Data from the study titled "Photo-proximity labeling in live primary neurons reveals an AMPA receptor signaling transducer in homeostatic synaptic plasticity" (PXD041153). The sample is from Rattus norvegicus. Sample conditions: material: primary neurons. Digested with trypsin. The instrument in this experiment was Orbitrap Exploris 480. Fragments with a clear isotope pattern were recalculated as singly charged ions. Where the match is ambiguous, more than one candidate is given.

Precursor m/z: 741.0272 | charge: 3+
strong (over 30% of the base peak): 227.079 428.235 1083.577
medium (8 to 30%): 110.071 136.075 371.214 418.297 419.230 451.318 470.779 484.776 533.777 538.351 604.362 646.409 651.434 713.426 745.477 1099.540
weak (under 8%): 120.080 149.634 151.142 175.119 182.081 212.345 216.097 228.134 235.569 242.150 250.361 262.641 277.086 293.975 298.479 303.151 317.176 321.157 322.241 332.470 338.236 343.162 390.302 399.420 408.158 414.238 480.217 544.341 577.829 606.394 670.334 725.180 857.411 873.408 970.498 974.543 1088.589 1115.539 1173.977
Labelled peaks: {"136.08": "imm(Y)", "182.08": "y1+", "390.30": "a1+", "418.30": "b1+", "646.41": "b3+", "745.48": "b4+", "974.54": "b6+", "1088.59": "b7+"}
Candidate: (+304.21)-ILDVNDNIPYM(+15.99)EQSSY
Conf.: 60%
Lower-ranked matches: (+304.21)-ILDVNDNIP(+15.99)YMEQSSY (5%)